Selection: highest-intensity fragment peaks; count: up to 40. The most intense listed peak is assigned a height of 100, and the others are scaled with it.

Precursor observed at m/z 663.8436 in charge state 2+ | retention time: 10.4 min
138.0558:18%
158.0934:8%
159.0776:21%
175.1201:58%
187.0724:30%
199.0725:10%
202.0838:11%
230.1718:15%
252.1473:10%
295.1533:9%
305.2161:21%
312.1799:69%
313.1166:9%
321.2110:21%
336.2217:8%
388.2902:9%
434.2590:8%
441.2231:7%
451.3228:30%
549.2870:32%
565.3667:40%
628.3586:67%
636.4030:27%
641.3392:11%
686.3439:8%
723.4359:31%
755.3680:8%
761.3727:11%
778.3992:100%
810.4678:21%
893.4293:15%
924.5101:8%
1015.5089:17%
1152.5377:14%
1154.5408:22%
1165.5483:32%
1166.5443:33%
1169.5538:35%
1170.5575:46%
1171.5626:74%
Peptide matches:
1) (tmtpro)-EDHSLEHR (near certain)
Modifications: a TMTpro tag on the N-terminus
Calculated monoisotopic mass: 1325.6649 Da
Explained intensity: 37%
Backbone bonds with an ion: 6 of 7
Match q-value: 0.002
Protein: Gamma-aminobutyric acid receptor-associated protein-like 2 (Gabarapl2, P60521)
Protein positions: 7-14
Species: Mus musculus
Neutral mass: 1325.673 Da
Order taken from the database: S4-L5
Peak labels: 778.40 = y6; 312.18 = y2; 175.12 = y1; 549.29 = b2; 305.22 = intact tag; 1015.51 = b6; 893.43 = y7; 761.37 = y6-17; 641.34 = y5; 295.15 = y2-17; 686.34 = b3; 158.09 = y1-17; 755.37 = b4-18; 434.26 = b1; 441.22 = y3

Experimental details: Sample from Mus musculus. The study examines how protein solubility changes in the mouse hippocampus during aging, profiling soluble and insoluble protein fractions. Samples from different ages and fractions were labelled with 18-plex TMT, pooled, and fractionated by basic pH reverse phase chromatography, so each run holds all conditions. Hippocampal tissue fractions run on short gels, in-gel trypsin digestion, TMT18-plex labelling, pooled, basic pH RP fractionation, nano C18 90 min gradient LC-MS/MS on Orbitrap Exploris 480, data-dependent HCD. Sample conditions: run type: fraction series; material: hippocampus; fraction: 13. For digestion, trypsin was used. Spectra were recorded on Orbitrap Exploris 480 using HCD fragmentation.